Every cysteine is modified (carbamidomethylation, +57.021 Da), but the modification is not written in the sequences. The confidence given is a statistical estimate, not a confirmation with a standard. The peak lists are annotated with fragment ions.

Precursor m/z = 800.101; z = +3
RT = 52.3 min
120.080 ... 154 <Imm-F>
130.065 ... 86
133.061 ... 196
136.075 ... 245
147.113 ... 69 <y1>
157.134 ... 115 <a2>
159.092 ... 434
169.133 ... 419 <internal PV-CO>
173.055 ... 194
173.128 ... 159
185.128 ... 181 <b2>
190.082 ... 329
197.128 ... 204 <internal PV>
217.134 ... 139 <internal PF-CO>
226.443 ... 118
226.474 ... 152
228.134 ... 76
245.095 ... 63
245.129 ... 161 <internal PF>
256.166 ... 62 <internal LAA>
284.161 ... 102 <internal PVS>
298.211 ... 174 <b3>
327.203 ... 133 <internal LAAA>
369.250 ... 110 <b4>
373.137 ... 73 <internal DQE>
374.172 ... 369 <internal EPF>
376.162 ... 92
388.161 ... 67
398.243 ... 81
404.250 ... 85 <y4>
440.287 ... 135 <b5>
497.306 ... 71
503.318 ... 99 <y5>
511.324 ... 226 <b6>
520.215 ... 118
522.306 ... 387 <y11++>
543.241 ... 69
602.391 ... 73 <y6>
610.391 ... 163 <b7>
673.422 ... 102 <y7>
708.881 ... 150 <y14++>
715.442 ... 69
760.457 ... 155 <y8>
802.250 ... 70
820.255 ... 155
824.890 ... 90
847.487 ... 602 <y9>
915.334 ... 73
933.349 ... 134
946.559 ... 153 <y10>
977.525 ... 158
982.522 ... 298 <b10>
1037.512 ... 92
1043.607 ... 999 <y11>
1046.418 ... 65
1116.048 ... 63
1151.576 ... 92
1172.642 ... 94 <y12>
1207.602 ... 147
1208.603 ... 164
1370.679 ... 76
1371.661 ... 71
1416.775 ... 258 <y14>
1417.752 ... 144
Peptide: ALLAAAVDQEPFEPVSSAVVSGLK - 0.99
Chemical formula: C108H176N26O35
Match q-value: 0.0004

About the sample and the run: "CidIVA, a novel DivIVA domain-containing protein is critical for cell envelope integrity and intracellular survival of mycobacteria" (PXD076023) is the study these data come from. Sample details: organism: Mycobacterium smegmatis; material: cell lysate immunoprecipitate; treatment: anti-FLAG pull-down; time: 12 h growth. Enzyme: trypsin. For these measurements the instrument was orbitrap and fragmentation was done by HCD.